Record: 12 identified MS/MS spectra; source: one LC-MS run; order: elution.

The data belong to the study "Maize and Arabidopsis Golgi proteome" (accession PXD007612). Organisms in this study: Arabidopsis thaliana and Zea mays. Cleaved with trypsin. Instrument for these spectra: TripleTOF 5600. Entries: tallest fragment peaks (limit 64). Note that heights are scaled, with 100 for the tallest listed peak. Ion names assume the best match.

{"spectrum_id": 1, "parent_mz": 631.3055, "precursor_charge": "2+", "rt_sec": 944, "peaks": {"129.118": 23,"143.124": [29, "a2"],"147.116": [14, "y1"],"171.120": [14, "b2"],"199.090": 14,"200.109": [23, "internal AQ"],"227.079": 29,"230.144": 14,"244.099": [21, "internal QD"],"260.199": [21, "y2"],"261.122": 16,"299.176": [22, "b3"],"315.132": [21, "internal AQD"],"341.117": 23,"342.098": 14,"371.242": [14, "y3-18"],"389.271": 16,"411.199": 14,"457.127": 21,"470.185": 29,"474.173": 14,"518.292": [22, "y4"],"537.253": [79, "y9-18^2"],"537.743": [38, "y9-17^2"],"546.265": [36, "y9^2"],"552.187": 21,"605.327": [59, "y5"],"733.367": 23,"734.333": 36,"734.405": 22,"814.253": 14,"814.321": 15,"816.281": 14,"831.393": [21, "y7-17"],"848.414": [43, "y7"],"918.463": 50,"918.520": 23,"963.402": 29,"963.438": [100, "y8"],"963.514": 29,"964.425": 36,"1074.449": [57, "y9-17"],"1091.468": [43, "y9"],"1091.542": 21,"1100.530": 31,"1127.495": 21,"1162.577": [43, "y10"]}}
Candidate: VAQDNESEELK (prob. 90%)

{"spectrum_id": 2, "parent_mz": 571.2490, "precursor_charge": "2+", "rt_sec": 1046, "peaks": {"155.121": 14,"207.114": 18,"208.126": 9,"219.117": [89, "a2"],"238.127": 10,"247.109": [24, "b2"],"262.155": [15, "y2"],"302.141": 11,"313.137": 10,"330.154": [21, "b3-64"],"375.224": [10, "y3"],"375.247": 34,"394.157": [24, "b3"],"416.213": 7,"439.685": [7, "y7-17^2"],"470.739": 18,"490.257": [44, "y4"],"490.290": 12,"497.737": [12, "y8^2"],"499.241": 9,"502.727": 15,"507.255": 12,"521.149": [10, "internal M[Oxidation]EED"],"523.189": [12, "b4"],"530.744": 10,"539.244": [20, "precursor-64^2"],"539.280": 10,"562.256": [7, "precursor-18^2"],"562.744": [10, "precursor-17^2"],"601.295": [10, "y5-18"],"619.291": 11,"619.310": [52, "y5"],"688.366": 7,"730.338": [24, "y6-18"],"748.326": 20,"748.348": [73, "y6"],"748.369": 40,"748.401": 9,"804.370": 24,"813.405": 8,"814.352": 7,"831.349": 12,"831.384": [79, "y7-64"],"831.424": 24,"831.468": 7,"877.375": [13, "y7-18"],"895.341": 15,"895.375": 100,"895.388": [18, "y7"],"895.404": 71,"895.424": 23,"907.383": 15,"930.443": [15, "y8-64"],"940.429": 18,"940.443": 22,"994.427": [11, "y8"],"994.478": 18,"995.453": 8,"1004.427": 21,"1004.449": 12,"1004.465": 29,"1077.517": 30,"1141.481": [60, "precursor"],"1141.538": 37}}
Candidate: M[Oxidation]VM[Oxidation]EEDLSR (prob. 99%)

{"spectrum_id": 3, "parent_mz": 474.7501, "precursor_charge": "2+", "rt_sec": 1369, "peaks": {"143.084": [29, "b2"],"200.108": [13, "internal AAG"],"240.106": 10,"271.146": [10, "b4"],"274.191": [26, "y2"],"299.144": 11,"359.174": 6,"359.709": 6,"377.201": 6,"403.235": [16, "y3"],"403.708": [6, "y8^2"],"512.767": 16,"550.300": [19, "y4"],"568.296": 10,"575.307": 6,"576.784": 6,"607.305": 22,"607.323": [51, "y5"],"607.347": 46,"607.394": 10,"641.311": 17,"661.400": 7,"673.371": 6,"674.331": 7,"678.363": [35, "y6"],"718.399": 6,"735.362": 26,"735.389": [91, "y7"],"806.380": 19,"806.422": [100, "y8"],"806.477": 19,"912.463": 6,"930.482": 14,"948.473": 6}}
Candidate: AAAGAGFEVR (prob. 99%)

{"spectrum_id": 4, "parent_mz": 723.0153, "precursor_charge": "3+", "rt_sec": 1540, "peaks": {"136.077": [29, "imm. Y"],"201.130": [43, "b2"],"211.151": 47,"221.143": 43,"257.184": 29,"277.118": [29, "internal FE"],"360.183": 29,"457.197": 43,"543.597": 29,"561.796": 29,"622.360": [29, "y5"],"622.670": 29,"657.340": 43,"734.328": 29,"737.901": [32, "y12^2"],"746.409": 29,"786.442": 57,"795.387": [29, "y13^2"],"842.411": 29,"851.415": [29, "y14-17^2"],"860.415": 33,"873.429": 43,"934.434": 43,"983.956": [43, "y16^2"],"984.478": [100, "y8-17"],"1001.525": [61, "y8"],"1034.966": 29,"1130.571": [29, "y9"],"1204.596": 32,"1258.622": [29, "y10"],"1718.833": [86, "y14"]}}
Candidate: VTTFEDSEKESEYGYVRK (prob. 90%)

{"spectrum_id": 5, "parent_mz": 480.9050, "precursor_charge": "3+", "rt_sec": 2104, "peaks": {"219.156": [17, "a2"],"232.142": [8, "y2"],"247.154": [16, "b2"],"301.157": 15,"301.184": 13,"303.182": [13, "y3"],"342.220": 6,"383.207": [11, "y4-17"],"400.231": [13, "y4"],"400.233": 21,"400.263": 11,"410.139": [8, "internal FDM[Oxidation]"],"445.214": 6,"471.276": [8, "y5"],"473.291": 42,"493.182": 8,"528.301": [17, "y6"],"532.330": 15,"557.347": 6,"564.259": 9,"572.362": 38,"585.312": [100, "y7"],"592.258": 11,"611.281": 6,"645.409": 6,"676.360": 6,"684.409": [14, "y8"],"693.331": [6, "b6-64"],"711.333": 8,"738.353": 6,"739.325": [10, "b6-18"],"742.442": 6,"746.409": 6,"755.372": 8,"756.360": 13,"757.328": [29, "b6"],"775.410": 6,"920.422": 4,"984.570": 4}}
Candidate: VFFDM[Oxidation]TVGGAPAGR (prob. 99%)

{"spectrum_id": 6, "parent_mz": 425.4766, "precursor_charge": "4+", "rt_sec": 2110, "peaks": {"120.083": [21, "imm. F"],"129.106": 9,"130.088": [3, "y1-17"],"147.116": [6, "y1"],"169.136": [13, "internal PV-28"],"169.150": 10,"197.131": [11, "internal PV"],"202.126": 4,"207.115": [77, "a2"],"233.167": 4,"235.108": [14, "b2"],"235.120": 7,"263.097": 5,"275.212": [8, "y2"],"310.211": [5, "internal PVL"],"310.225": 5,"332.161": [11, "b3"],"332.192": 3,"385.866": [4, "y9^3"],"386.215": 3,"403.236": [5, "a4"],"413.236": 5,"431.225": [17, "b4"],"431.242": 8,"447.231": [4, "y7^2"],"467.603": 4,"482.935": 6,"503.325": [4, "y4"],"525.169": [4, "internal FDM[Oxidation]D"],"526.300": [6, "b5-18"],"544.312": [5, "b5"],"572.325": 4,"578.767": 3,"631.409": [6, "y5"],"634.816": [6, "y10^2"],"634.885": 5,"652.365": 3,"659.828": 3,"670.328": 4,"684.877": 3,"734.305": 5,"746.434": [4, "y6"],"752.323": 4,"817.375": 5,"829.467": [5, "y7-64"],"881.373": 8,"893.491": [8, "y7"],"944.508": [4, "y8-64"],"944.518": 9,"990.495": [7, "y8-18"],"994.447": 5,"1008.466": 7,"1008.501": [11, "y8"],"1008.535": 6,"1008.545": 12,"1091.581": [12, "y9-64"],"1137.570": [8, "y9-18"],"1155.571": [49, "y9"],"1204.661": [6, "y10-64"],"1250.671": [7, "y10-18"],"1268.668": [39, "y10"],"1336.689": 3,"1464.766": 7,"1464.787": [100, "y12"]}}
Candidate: SFPVLFDM[Oxidation]DKVEKK (prob. 99%)

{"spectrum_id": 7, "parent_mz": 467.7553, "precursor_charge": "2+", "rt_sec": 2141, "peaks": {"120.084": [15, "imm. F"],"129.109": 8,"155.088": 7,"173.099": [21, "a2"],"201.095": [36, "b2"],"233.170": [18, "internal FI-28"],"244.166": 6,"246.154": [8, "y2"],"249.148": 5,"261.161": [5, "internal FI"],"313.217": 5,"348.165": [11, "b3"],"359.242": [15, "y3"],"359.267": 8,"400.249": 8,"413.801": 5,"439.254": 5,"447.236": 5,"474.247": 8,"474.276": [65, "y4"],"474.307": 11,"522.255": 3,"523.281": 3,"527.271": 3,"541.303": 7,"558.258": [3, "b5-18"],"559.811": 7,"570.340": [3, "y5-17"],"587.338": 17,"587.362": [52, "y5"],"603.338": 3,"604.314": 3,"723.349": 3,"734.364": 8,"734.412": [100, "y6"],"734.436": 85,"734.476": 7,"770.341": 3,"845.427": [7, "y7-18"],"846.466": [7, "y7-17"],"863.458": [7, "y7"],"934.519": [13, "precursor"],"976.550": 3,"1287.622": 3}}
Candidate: AEFIDLAR (prob. 99%)

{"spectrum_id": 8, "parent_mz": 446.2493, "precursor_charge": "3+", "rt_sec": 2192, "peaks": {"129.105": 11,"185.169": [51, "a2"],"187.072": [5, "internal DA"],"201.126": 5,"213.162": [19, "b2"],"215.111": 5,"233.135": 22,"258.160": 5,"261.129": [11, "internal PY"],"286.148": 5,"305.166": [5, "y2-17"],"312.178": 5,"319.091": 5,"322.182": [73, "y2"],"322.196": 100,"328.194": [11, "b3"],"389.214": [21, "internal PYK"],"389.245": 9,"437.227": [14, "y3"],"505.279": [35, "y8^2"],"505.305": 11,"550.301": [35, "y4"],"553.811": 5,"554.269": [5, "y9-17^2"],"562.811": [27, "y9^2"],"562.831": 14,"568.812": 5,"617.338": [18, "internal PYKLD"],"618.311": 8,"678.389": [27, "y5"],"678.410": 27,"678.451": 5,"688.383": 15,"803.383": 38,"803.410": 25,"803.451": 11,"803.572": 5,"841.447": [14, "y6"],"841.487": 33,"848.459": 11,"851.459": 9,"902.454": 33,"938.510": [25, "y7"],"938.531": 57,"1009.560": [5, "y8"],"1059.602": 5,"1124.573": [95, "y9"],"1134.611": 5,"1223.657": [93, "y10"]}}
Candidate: LVDAPYKLDFR (prob. 99%)

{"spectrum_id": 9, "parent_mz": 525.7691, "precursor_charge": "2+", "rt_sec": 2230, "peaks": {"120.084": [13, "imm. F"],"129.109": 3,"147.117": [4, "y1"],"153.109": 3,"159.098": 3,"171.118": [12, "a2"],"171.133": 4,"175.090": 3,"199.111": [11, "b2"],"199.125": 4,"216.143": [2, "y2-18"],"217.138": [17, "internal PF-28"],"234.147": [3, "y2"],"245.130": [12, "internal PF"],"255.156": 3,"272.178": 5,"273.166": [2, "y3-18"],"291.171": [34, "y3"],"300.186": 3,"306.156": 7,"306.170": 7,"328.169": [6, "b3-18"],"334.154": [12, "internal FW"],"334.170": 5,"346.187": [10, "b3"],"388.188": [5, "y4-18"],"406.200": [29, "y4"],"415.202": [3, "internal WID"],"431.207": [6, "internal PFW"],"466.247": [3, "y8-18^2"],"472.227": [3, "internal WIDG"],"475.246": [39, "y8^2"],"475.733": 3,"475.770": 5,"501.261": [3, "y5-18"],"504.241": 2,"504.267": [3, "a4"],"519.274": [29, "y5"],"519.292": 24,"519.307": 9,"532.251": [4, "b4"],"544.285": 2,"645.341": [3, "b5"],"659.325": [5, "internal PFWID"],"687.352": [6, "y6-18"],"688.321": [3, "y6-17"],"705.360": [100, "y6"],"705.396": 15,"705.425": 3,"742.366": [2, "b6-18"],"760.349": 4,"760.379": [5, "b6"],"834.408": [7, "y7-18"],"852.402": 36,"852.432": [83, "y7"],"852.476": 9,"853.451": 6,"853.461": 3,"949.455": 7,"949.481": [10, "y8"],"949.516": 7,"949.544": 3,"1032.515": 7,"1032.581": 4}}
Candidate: TPFWIDGSK (prob. 99%)

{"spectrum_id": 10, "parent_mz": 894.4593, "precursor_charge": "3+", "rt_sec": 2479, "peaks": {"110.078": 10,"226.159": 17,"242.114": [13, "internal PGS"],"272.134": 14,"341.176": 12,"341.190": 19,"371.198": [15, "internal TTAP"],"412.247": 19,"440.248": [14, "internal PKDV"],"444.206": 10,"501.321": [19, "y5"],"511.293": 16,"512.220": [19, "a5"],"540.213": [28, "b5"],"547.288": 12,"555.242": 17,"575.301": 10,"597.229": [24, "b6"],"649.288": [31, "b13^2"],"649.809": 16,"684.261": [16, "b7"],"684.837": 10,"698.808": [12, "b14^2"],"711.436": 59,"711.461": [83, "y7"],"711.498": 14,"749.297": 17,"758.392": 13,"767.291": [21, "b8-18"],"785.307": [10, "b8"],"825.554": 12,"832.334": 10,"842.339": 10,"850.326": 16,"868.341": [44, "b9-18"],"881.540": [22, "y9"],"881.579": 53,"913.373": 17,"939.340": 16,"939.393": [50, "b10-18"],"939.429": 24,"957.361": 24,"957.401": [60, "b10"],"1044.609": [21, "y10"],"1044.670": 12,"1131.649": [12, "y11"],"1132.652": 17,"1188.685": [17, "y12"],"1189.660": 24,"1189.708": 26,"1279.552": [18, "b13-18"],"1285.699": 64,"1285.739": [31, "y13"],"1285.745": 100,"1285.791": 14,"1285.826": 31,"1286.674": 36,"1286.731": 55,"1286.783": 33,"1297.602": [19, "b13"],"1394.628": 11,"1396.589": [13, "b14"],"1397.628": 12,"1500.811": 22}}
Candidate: [Acetyl]-ASSDHGSTTAPKDVPGSYGLPLVGAVR (prob. 99%)

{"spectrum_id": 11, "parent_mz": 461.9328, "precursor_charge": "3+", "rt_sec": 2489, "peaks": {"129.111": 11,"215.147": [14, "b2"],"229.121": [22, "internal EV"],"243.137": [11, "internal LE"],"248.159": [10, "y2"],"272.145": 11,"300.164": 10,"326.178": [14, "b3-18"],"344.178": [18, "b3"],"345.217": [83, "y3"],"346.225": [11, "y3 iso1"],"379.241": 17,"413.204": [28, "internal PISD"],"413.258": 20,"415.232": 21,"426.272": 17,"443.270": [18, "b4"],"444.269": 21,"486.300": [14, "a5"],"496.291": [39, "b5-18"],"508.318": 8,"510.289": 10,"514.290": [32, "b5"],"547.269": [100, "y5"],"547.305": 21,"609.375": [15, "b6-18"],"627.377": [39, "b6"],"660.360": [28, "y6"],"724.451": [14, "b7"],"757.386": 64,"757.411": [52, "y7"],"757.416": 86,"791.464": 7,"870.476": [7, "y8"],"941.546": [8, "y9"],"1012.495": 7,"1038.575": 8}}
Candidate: TLEVALPISDPTK (prob. 99%)
Organism: Zea mays

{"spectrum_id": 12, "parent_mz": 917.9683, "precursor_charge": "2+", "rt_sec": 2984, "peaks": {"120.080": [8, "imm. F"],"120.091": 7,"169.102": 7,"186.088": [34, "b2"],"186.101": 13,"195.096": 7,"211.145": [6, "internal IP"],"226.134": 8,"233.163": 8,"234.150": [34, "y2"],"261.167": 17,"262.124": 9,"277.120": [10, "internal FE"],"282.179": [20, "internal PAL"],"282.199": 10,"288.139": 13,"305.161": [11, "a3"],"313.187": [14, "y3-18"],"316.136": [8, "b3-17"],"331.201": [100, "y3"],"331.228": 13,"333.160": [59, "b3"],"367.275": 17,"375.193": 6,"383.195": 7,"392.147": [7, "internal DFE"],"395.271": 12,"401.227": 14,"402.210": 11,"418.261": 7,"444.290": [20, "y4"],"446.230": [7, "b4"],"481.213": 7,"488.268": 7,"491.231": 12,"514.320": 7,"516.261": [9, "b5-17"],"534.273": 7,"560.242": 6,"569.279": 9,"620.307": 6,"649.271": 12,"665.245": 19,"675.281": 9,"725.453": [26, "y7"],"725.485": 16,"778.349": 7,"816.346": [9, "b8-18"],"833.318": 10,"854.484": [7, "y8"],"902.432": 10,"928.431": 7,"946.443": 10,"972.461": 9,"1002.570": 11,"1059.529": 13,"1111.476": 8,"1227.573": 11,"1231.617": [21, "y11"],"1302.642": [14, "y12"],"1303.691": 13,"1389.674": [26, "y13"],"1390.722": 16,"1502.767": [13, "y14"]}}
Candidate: ANFLSADDFEPALIPSK (prob. 99%)